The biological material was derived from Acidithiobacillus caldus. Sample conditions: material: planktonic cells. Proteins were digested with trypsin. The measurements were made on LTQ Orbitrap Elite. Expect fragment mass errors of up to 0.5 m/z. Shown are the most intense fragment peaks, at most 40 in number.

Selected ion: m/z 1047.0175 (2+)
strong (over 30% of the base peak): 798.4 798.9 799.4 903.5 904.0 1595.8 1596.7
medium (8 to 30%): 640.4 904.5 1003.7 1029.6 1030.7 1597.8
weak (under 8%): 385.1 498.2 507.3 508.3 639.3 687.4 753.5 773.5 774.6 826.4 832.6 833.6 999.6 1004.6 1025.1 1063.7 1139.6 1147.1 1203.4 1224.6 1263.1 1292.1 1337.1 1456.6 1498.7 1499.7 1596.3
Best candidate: TWPIPPMMTENMVAYIAK (very likely, 90%)
Modifications: none
Monoisotopic mass: 2092.0196 Da
Intensity explained: 38%
Backbone bonds with an ion: 5 of 17
From protein: Cytochrome ubiquinol oxidase subunit II (BAE27_08240, A0A1E7YU41)
Protein positions: 295-312
Protein's organism: Acidithiobacillus caldus
Peak assignments: 798.4 = y14++ | 1595.8 = y14 | 903.5 = y16++ | 498.2 = b4 | 1498.7 = y13 | 1499.7 = y13 iso1 | 385.1 = b3 | 1139.6 = y10